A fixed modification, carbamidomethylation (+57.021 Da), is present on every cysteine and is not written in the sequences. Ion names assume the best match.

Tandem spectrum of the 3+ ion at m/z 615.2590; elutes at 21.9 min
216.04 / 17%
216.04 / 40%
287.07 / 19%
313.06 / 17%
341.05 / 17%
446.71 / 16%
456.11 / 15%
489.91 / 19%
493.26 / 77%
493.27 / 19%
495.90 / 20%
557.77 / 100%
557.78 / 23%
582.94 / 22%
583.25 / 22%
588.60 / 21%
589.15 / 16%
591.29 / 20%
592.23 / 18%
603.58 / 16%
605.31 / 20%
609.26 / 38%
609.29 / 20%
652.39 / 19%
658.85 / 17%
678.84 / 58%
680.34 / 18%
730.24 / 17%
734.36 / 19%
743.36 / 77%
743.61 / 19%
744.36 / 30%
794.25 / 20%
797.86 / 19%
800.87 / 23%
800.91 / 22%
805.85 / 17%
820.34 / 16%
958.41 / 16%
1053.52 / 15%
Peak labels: y8 2+ at 493.26 | y9 2+ +E at 557.77 | y11 2+ +EL at 678.84 | y12 2+ +E at 743.36 | y13 2+ +D at 800.87 | b5 at 730.24 | y10-H2O 2+ at 605.31 | y12-H2O 2+ at 734.36 | b2-H2O at 341.05 | b9-H2O 2+ at 592.23 | a1 at 216.04 | precursor-H2O 3+ at 609.26
Possible identities:
- Y(+79.97)DEELEGERPHSFR: probable
Precursor mass error: -1.2 ppm; Protein: U4/U6.U5 tri-snRNP-associated protein 1 (SART1, O43290); Protein positions: 337-350; Order not fixed by the main ion series: E4-L5, G7-R14

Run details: The analysed material came from Homo sapiens. Conditions of this sample: strain: HEK293T; material: cell lysate; extract: TiO2 phosphopeptide enrichment. Protease for the digest: trypsin.